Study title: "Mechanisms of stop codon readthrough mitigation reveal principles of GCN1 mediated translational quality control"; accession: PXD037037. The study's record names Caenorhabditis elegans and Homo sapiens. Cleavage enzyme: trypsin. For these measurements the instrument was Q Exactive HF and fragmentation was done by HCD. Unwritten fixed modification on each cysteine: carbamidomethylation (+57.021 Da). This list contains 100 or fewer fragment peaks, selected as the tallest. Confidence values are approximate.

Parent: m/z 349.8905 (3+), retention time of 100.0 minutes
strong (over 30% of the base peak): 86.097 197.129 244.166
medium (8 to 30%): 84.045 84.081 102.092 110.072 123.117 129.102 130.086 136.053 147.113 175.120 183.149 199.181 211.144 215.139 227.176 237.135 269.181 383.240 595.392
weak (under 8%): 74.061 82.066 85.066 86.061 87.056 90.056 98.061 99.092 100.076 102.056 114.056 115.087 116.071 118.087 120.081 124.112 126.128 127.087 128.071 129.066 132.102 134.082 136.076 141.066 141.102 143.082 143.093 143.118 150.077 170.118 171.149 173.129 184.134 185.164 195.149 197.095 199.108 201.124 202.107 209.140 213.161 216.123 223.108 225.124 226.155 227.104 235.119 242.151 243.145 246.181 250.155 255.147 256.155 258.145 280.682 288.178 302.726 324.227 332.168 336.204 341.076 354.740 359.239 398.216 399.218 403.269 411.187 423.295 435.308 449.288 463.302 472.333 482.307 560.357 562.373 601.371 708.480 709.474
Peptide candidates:
1. ELPLLVHVK (prob. 99%)
Modifications: none | Explained intensity: 42% | Cleavages seen: 7 of 8 | Source protein: Tripeptidyl-peptidase 2 (tpp-2, Q09541) | Protein positions: 961-969 | Organism: Caenorhabditis elegans | Observed mass: 1046.650 Da | Order not fixed by the main ion series: E1-L2
What each peak is:
  147.113 y1
  74.061 y1++
  246.181 y2
  383.240 y3
  482.307 y4
  595.392 y5
  708.480 y6
  354.740 y6++
  403.269 y7++
  269.181 y7+++
  129.102 y1-H2O
  130.086 y1-NH3
  225.124 b2-H2O
  102.056 a1
  215.139 a2
  324.227 int. LPL
  336.204 int. VHV
  423.295 int. PLLV
  449.288 int. LVHV
  463.302 int. LLVH
  560.357 int. PLLVH
  84.045 Imm-E-H2O
  84.081 Imm-K-NH3
  86.097 Imm-L/I
  110.072 Imm-H